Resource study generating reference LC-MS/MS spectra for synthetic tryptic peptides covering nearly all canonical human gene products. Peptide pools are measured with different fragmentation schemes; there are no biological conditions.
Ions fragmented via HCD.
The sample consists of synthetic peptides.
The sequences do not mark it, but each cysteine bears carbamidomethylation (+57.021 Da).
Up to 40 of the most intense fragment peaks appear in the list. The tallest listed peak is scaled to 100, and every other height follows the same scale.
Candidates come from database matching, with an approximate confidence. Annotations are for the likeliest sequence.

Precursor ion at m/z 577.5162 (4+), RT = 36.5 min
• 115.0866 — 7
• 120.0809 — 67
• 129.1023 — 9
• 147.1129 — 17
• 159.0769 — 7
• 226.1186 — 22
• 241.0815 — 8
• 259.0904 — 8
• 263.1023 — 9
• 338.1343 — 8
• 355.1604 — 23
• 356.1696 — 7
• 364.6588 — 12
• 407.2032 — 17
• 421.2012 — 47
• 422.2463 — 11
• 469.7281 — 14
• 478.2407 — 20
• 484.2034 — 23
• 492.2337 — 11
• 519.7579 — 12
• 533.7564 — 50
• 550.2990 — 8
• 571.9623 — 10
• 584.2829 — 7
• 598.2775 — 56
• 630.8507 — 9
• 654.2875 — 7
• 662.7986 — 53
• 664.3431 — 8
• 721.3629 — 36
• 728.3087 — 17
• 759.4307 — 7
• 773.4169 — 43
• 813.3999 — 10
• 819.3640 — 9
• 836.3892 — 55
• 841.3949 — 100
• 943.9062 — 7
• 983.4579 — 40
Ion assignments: 120.0809 (immonium F), 129.1023 (y1-H2O), 147.1129 (y1), 226.1186 (int PQ), 241.0815 (int EE-H2O), 259.0904 (int EE), 263.1023 (int DF), 355.1604 (int PQE), 356.1696 (b9(3+)), 364.6588 (b6(2+)), 421.2012 (b7(2+)), 469.7281 (b8(2+)), 484.2034 (int PQEE), 492.2337 (y8(2+)), 533.7564 (b9(2+)), 550.2990 (y4), 598.2775 (b10(2+)), 654.2875 (b11-NH3(2+)), 662.7986 (b11(2+)), 664.3431 (y5), 721.3629 (y6), 728.3087 (b6), 813.3999 (a7), 819.3640 (y7-NH3), 836.3892 (y7), 841.3949 (b7), 983.4579 (y8)
Match: DRHDFGLPQEEFDGNQFQK
Probability correct: 99%
Not ruled out: none
Chemical formula: C101H143N29O34
Error: +0.2 ppm
Intensity explained: 81%
Precursor neutral mass: 2306.036 Da